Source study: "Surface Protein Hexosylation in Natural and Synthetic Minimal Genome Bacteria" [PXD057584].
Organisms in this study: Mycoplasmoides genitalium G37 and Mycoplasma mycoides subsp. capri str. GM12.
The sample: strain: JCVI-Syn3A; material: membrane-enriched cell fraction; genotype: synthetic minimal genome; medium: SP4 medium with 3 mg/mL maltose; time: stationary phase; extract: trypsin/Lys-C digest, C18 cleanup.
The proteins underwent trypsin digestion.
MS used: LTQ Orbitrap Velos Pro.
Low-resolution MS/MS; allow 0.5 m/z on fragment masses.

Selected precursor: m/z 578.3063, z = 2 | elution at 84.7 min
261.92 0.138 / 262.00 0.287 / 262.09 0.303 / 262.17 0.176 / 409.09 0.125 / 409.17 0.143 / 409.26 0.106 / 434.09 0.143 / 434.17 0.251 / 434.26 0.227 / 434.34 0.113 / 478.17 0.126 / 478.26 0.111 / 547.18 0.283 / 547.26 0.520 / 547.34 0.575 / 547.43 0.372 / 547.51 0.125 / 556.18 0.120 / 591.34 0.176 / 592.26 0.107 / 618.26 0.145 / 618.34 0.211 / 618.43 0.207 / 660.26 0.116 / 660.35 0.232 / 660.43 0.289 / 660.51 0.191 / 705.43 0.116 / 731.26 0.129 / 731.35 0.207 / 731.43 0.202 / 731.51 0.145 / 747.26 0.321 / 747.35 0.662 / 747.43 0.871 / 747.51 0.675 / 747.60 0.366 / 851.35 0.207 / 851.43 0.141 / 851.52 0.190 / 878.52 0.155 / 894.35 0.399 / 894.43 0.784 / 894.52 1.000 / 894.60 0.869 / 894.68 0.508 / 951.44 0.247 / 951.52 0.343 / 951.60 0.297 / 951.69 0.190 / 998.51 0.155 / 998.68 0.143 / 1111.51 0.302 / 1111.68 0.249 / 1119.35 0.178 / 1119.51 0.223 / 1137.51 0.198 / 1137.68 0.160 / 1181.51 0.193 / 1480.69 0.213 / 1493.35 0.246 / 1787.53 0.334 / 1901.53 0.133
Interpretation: (cam)-FGFSILETGK
Assignment confidence: moderate, 70%
Explained peaks:
261.92 0.138 ? / 262.00 0.287 ? / 262.09 0.303 b2 / 262.17 0.176 ? / 409.09 0.125 ? / 409.17 0.143 b3 / 409.26 0.106 ? / 434.09 0.143 ? / 434.17 0.251 y4 / 434.26 0.227 ? / 434.34 0.113 ? / 478.17 0.126 b4-18 / 478.26 0.111 ? / 547.18 0.283 ? / 547.26 0.520 ? / 547.34 0.575 y5 / 547.43 0.372 ? / 547.51 0.125 ? / 556.18 0.120 ? / 591.34 0.176 b5-18 / 592.26 0.107 ? / 618.26 0.145 ? / 618.34 0.211 ? / 618.43 0.207 ? / 660.26 0.116 ? / 660.35 0.232 ? / 660.43 0.289 y6 / 660.51 0.191 ? / 705.43 0.116 ? / 731.26 0.129 ? / 731.35 0.207 ? / 731.43 0.202 ? / 731.51 0.145 ? / 747.26 0.321 ? / 747.35 0.662 ? / 747.43 0.871 y7 / 747.51 0.675 ? / 747.60 0.366 ? / 851.35 0.207 b7 / 851.43 0.141 ? / 851.52 0.190 ? / 878.52 0.155 ? / 894.35 0.399 ? / 894.43 0.784 ? / 894.52 1.000 y8 / 894.60 0.869 ? / 894.68 0.508 ? / 951.44 0.247 ? / 951.52 0.343 y9 / 951.60 0.297 ? / 951.69 0.190 ? / 998.51 0.155 ? / 998.68 0.143 ? / 1111.51 0.302 ? / 1111.68 0.249 ? / 1119.35 0.178 ? / 1119.51 0.223 ? / 1137.51 0.198 ? / 1137.68 0.160 ? / 1181.51 0.193 ? / 1480.69 0.213 ? / 1493.35 0.246 ? / 1787.53 0.334 ? / 1901.53 0.133 ?